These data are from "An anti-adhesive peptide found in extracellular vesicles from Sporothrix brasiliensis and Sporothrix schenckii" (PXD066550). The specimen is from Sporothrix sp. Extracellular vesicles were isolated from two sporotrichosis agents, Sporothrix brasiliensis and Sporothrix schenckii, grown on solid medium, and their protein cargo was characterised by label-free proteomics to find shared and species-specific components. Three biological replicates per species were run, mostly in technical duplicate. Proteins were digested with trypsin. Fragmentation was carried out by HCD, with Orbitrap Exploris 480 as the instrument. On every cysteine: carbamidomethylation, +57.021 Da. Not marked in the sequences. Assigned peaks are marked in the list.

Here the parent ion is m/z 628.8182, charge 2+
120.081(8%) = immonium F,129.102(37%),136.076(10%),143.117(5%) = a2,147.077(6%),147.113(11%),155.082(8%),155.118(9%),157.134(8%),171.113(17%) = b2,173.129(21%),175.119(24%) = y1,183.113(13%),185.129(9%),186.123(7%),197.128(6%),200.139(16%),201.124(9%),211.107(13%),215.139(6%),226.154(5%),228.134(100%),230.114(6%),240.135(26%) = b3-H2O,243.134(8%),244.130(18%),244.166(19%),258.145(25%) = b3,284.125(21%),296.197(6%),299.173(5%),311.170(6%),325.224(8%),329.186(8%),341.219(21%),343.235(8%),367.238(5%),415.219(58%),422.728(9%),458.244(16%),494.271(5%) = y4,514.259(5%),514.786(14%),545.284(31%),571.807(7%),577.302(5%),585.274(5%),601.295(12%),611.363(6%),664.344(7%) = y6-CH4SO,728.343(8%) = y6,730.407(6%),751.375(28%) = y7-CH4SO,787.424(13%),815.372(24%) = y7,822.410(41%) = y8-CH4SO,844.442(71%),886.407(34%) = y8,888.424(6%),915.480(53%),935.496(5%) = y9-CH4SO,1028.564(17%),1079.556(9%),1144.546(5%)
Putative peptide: LGSIASSM(ox)ATFR, probability 0.99
Modifications: oxidation on M8; Matched intensity: 25%; Bond coverage: 7 of 11; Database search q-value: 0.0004; Observed mass: 1255.622 Da; Stretches of unproven order: L1-G2, S7-M8, A9-F11